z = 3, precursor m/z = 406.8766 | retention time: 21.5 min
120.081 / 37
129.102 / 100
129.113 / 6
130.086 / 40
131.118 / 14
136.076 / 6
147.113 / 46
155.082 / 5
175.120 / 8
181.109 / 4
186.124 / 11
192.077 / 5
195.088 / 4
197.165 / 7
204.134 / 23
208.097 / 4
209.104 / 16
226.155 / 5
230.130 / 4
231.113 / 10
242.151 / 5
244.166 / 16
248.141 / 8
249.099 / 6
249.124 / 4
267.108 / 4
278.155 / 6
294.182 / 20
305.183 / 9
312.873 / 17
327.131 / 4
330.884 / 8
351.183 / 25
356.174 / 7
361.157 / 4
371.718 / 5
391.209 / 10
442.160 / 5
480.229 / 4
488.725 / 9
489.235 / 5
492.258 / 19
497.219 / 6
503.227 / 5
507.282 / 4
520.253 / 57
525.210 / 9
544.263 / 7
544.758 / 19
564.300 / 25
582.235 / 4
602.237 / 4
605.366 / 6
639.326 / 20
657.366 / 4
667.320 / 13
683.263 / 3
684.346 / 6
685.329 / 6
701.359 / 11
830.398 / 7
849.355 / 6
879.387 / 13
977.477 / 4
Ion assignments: 147.11 [y1 +K]; 204.13 [y2 +G]; 305.18 [y3 +T]; 507.28 [y5 +TT]; 564.30 [y6 +G]; 701.36 [y7 +H]; 351.18 [y7++]; 830.40 [y8 +E]; 977.48 [y9 +F]; 489.24 [y9++]; 242.15 [b2 +IQ]; 129.10 [y1-H2O]; 130.09 [y1-NH3]; 186.12 [y2-H2O]; 480.23 [y9-H2O++]; 544.26 [y10-H2O++]; 544.76 [y10-NH3++]; 120.08 [Imm-F]
Top hit: IQFEHGTTTGK (very strong)
PTMs: none
Formula: C53H83N15O18
Theoretical neutral mass: 1217.6041 Da
Precursor error: +3.2 ppm
Bond coverage: 8 of 10
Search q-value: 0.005

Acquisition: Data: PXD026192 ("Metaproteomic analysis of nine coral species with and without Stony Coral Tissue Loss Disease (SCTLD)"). Conditions of this sample: organism: Pseudodiploria clivosa; material: coral nubbin (tissue with skeleton). Enzyme: trypsin. Data acquired on Orbitrap Fusion Lumos.